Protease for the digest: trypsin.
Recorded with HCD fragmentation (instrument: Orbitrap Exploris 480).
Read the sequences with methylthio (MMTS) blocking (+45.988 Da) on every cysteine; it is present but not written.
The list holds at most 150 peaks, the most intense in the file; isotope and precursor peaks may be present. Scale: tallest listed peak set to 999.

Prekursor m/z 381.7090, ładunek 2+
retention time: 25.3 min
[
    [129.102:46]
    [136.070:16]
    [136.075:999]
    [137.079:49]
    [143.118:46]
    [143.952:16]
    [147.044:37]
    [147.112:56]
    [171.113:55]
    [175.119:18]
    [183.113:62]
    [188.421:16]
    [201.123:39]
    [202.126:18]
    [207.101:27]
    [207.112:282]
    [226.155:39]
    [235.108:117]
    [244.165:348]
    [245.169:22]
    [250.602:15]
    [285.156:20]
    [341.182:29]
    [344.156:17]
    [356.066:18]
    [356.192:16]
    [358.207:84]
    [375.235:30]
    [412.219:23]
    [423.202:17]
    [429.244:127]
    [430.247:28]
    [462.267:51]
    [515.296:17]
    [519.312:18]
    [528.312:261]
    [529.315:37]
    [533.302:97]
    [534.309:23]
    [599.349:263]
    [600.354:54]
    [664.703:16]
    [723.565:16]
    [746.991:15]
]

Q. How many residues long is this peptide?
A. Residue count: 7.

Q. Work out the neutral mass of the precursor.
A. The m/z less the proton mass (1.00728), all multiplied by 2, is 761.403 Da.

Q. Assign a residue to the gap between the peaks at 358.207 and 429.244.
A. Measured gap 71.037 versus residue mass 71.037: a match to alanine (A).

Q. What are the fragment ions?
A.
147.11 → y1 +K
244.17 → y2 +P
358.21 → y3 +N
429.24 → y4 +A
528.31 → y5 +V
599.35 → y6 +A
235.11 → b2 +YA
129.10 → y1-18
226.16 → y2-18
341.18 → y3-17
412.22 → y4-17
207.11 → a2
143.12 → int AV-28
171.11 → int AV
285.16 → int VAN
356.19 → int AVAN
136.08 → imm(Y)
137.08 → imm(Y) 13C
245.17 → y2 13C
430.25 → y4 13C
529.32 → y5 13C
600.35 → y6 13C

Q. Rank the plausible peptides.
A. YAVANPK - very strong, 99%

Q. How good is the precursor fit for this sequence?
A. Error in ppm: -4.9 (calculated m/z 381.7109).

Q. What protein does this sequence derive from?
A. Enoyl reductase (ER) domain-containing protein (AXG93_3818s1420, A0A176VGW6), residues 283 to 289 (other genes whose proteins hold it: 1).

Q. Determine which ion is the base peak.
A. At m/z 136.075 the ion is imm(Y), which denotes the immonium ion of tyrosine.

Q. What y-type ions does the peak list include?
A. y1, y2, y3, y4, y5 and y6.